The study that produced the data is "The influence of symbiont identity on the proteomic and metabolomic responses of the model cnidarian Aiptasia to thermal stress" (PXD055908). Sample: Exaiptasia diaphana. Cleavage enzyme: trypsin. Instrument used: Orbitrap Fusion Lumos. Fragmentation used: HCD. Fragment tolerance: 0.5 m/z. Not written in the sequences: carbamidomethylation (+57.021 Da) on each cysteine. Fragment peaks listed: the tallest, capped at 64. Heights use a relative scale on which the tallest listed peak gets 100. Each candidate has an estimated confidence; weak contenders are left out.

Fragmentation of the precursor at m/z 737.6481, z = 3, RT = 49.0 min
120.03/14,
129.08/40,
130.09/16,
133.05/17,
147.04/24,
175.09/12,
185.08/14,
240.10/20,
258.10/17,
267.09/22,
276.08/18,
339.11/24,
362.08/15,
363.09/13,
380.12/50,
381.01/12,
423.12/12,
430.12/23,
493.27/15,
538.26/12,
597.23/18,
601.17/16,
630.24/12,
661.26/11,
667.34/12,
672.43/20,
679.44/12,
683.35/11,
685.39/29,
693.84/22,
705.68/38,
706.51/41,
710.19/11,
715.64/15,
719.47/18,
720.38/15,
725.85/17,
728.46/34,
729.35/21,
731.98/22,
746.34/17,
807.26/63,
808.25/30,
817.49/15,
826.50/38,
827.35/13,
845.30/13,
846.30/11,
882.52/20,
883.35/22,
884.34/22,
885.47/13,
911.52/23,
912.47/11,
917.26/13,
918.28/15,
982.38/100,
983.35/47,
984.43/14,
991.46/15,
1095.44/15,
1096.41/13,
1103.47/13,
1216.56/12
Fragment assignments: y(1) 147.04, y(2) 276.08, y(3) 423.12, y(4) 538.26, y(6) 710.19, y(7) 807.26, y(11) 2+ 667.34, y(13) 2+ 746.34, y(14) 2+ 826.50, y(15) 2+ 883.35, y(16) 2+ 911.52, y(17) 2+ 991.46, y(1)-H2O 129.08, y(2)-H2O 258.10, y(8)-H2O 917.26, y(8)-NH3 918.28, y(17)-H2O 2+ 982.38, b(4)-NH3 430.12, b(12)-H2O 2+ 693.84, a(3) 362.08, parent-H2O 3+ 731.98, imm. F 120.03, y(7) isotope 808.25
Peptide matches:
1. QTCGLCGTFNHQPGDDFEK 99%
Mods: only the fixed ones
Chemical formula: C92H135N27O33S2
Calculated monoisotopic mass: 2209.9157 Da
Precursor mass error: +3.1 ppm
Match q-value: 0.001
Protein's organism: Exaiptasia diaphana
Measured neutral mass: 2209.922 Da